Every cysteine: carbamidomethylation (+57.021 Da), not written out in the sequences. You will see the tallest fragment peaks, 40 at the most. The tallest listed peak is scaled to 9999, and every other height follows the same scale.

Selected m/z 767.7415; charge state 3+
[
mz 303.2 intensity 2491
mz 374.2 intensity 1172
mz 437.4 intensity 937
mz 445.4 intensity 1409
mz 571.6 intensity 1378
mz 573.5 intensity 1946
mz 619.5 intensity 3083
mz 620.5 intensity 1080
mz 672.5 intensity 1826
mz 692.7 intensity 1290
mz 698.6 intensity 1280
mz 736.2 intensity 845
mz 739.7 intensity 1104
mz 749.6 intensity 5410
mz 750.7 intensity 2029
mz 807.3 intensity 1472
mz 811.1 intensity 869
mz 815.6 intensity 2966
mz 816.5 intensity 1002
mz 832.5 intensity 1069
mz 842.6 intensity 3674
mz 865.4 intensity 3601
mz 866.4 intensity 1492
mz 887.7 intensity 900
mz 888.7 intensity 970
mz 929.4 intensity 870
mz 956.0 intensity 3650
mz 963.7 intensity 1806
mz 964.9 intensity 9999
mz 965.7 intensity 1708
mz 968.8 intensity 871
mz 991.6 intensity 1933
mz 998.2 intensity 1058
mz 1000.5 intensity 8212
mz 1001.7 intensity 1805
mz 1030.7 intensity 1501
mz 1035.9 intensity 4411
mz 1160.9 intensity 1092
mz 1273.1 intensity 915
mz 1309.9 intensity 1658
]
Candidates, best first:
1. QLDYVPATISALEEVVQAAAGR	0.99
Monoisotopic mass: 2300.2012 Da
Error: +0.6 ppm
Bond coverage: 8 of 21
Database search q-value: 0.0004
Protein match: (S)-2-hydroxy-acid oxidase (SELMODRAFT_266585, D8QNN2)
Organism: Selaginella moellendorffii
Precursor neutral mass: 2300.203 Da
Order not fixed by the main ion series: Q1-L2, D3-V5, P6-V15, G21-R22
Annotated peaks: y3 = 303.2, y4 = 374.2, y5 = 445.4, y6 = 573.5, y7 = 672.5, y20 2+ = 1030.7, b5 = 619.5, b15 2+ = 815.6, b16 2+ = 865.4, b17 2+ = 929.4, b18 2+ = 964.9, b19 2+ = 1000.5, b20 2+ = 1035.9, b13-H2O 2+ = 692.7, b11-H2O 2+ or y11 2+ = 571.6, y14-H2O 2+ or b6-H2O = 698.6, b5 13C = 620.5

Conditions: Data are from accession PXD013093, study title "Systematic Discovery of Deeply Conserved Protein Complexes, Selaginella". Biological source: Selaginella moellendorffii. Recorded for this sample: run type: fraction series; material: green tissue; extract: native protein extract, size exclusion chromatography; fraction: SEC fraction 33. Proteins were proteolysed with trypsin. Measurements were performed with Orbitrap Fusion Lumos as the instrument. The fragment scans are low resolution (about ±0.5 m/z).